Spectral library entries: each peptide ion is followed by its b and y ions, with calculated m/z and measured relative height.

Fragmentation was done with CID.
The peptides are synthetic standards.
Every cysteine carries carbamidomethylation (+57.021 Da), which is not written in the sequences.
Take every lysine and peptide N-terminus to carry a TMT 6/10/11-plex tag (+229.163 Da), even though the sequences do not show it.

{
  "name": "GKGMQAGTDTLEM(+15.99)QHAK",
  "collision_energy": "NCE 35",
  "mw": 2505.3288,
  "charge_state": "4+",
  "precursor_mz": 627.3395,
  "mass_to_charge": [292.69,376.28,430.24,447.31,473.58,480.79,516.31,544.82,584.37,595.34,601.82,602.63,652.86,687.35,703.38,711.03,712.43,738.37,759.92,824.44,832.51,897.96,961.99],
  "abundance": [23,46,15,92,8,15,15,15,54,31,23,23,77,31,54,8,8,8,31,100,8,15,23],
  "annotation": ["y3^2","y1","y5^2","y2","y10^3","b5^2","b6^2","b7^2","y3","b8^2","y8^2","y14^3","b9^2","b15^3","b10^2","b16^3","y4","y11^2","b11^2","b12^2","b4","b13^2","b14^2"]
}

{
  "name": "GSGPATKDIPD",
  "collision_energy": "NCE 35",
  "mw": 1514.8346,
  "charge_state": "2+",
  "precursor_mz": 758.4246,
  "mass_to_charge": [431.25,529.32,586.84,599.34,643.38,691.91,700.38,1172.67,1285.75],
  "abundance": [1,3,100,1,28,7,6,2,1],
  "annotation": ["b3","b7^2","b8^2","b5","b9^2","b10^2","b6","b8","b9"]
}

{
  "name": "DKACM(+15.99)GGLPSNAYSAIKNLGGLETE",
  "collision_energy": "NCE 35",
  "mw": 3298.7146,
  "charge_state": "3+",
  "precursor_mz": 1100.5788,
  "mass_to_charge": [345.20,467.27,540.78,548.26,569.29,597.80,605.28,654.35,687.40,702.46,702.87,718.36,746.39,773.49,803.41,812.44,832.40,838.93,847.96,904.98,920.46,933.52,948.50,963.98,997.03,999.49,1053.57,1056.04,1080.56,1082.08,1137.58,1184.11,1189.66,1194.60,1234.67,1291.69,1299.64,1302.75,1307.69,1348.23,1373.78,1376.74,1404.74,1460.82,1461.79,1478.27,1491.77,1576.84,1605.81,1623.88,1676.85,1694.92,1808.96,1839.91,1993.04],
  "abundance": [14,4,2,2,6,14,6,82,4,6,4,6,10,8,22,6,20,66,4,2,58,6,10,22,100,34,6,26,18,10,6,2,52,10,52,36,2,28,90,62,32,16,8,36,46,12,4,2,4,20,4,6,4,4,18],
  "annotation": ["b1","b4^2","b5^2","y5","b6^2","b7^2","y6","b8^2","y11^2","b2","b9^2","y7","b10^2","b3","b11^2","y13^2","y8","b12^2","y14^2","y15^2","b13^2","b4","y16^2","b14^2","y17^2","b15^2","y18^2","b16^2","b5","y19^2","b6","y21^2","y9","b7","b17^2","b18^2","y23^2","y10","b8","b19^2","y11","b20^2","b9","y12","b22^2","y24^2","b10","b24^2","b11","y13","b12","y14","y15","b13","y17"]
}

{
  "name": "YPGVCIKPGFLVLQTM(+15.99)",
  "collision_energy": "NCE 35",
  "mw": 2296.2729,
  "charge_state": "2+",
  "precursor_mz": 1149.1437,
  "mass_to_charge": [393.23,490.29,508.24,547.31,646.38,687.40,715.92,720.40,746.44,789.45,806.41,826.46,845.99,867.46,895.53,904.50,919.49,924.49,952.07,953.03,1016.10,1021.54,1066.62,1276.75,1373.80,1378.80,1430.82,1491.88,1577.89,1651.91,1690.98,1790.04,1903.13,1905.05],
  "abundance": [14,2,4,2,6,2,3,2,1,8,9,3,31,2,67,2,10,1,65,20,100,26,62,53,1,5,1,2,3,4,5,7,5,11],
  "annotation": ["b1","b2","y4","b3","b4","b8^2","b9^2","y6","y11^2","b10^2","b5","y12^2","b11^2","y7","b12^2","y14^2","b6","y8","b13^2","y15^2","b14^2","y9","b15^2","b7","b8","y10","b9","y11","b10","y12","b11","b12","b13","y15"]
}

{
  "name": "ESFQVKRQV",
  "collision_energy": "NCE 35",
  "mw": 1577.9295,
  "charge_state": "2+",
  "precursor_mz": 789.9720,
  "mass_to_charge": [359.21,402.25,429.79,446.24,493.82,567.35,589.35,593.31,610.87,667.40,721.37,731.43,759.50,820.44,858.57,986.63,1133.70,1177.70,1220.73,1333.80],
  "abundance": [15,5,1,6,3,3,16,10,100,53,18,47,31,7,12,9,7,7,19,3],
  "annotation": ["b1","y3","y5^2","b2","y6^2","y7^2","b6^2","b3","y8^2","b7^2","b4","b8^2","y4","b5","y5","y6","y7","b6","y8","b7"]
}

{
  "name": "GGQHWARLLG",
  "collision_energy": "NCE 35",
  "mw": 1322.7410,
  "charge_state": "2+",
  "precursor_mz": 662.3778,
  "mass_to_charge": [287.19,344.21,398.21,426.75,433.73,458.31,472.27,490.77,511.78,519.29,529.35,568.32,609.33,624.86,715.42,795.41,852.48,866.45,980.54,1037.56],
  "abundance": [4,4,22,3,18,8,21,16,100,3,16,42,57,100,22,17,17,13,4,7],
  "annotation": ["b1","b2","b5^2","y7^2","b6^2","y4","b3","y8^2","b7^2","y9^2","y5","b8^2","b4","b9^2","y6","b5","y7","b6","y8","y9"]
}

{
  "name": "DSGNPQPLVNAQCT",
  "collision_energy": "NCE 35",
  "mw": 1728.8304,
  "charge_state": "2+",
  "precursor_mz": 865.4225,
  "mass_to_charge": [280.10,345.20,408.15,432.23,479.19,489.25,593.23,603.29,692.30,805.39,828.40,902.44,925.46,1038.54,1127.55,1137.61,1241.59,1251.65,1322.69,1385.65,1450.75],
  "abundance": [3,9,5,2,4,3,38,30,9,42,72,59,1,18,29,100,2,10,13,3,12],
  "annotation": ["y2","b1","y3","b2","y4","b3","y5","b4","y6","y7","b6","y8","b7","b8","y10","b9","y11","b10","b11","y13","b12"]
}